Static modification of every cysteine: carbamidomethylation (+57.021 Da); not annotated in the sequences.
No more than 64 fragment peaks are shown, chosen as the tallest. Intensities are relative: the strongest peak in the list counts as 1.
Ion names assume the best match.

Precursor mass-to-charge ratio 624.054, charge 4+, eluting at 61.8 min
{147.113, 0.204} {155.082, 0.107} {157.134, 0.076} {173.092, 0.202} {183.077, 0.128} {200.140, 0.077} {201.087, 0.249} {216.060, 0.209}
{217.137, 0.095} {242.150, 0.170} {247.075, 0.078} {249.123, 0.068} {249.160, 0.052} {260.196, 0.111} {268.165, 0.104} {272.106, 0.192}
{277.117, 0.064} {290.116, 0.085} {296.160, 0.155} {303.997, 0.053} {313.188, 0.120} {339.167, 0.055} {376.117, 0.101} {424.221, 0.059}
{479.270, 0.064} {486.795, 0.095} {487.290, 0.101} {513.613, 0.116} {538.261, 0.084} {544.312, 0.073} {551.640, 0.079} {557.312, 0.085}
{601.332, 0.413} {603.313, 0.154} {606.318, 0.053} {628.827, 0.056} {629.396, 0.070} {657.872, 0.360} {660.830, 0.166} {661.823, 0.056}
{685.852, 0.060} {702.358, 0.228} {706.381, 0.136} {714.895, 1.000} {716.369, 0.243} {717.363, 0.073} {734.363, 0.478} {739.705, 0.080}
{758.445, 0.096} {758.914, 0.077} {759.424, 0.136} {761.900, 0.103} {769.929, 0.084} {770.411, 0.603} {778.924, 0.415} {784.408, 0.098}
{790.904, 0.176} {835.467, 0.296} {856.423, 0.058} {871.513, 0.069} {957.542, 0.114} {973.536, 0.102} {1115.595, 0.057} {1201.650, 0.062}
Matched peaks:
y1 147.113
y4 487.290
y19+++ 739.705
b2 277.117
b12++ 685.852
a2 249.123
Peptide: FEISHIRDLTTGYDDNEPDKK
Estimated confidence: tentative, 60%
Neutral mass: 2492.187 Da

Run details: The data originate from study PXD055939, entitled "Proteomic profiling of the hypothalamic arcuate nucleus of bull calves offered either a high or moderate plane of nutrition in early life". The sample comes from Bos taurus. The study asks how a high versus moderate plane of nutrition from 2 to 12 weeks of age affects the proteome of the hypothalamic arcuate nucleus in dairy bull calves, in the context of earlier reproductive development. Arcuate nucleus tissue was collected at 12 weeks of age from calves in both diet groups and analysed by label-free proteomics, alongside miRNA and mRNA sequencing. Sample conditions: material: hypothalamic arcuate nucleus. The enzyme used for digestion was trypsin. The peptide ions were fragmented by HCD; the mass spectrometer was Q Exactive HF.